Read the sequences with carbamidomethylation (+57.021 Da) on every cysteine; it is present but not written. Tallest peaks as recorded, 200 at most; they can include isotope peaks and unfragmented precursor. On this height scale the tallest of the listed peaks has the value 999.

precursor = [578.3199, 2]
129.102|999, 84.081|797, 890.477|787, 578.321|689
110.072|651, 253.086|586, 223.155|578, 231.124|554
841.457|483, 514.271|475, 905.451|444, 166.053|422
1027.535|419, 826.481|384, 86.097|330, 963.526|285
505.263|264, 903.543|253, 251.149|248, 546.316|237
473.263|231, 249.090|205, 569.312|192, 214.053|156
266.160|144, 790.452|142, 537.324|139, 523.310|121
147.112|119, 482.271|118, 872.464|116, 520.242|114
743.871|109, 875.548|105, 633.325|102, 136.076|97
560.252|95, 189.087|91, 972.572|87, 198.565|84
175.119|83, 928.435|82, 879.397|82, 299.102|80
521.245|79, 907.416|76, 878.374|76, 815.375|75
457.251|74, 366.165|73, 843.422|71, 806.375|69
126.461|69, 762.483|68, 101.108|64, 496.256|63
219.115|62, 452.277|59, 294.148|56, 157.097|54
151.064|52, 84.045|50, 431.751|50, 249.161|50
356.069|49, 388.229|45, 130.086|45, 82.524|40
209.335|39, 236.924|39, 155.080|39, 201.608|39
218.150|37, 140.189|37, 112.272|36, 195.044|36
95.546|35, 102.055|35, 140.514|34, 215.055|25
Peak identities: 166.053: y1, 253.086: y2, 366.165: y3, 633.325: y6, 890.477: y8, 1027.535: y9, 514.271: y9++, 266.160: b2, 523.310: b4, 903.543: b8, 452.277: b8++, 102.055: y1-CH4SO, 189.087: y2-CH4SO, 826.481: y8-CH4SO, 872.464: y8-H2O, 482.271: y9-CH4SO++, 505.263: y9-H2O++, 972.572: b9-H2O, 101.108: a1, 546.316: p-CH4SO++, 569.312: p-H2O++, 578.321: p++, 84.081: imm K-NH3, 86.097: imm L/I, 110.072: imm H
Best match: KHTRPGLLSM[+15.9949] (almost certain)
Formula: C49H86N16O14S
Calculated monoisotopic mass: 1154.6230 Da
Bonds covered: 6 of 9
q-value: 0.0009
Protein: Peptidyl-prolyl cis-trans isomerase (SMACR_01404, A0A8S8ZUD7)
Position in protein: 146-155
Precursor neutral mass: 1154.625 Da
Cleavage: one end was not made by the enzyme
Residues the ladder does not order: T3-R4, P5-L7

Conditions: Taxon: Sordaria macrospora. The sample: strain: R19027 (wild type); genotype: wild type; genome: PRJNA391581; material: mycelium; time: 7 days; medium: BMM liquid medium; method: trypsin digestion, pH 8. The digest was prepared with trypsin.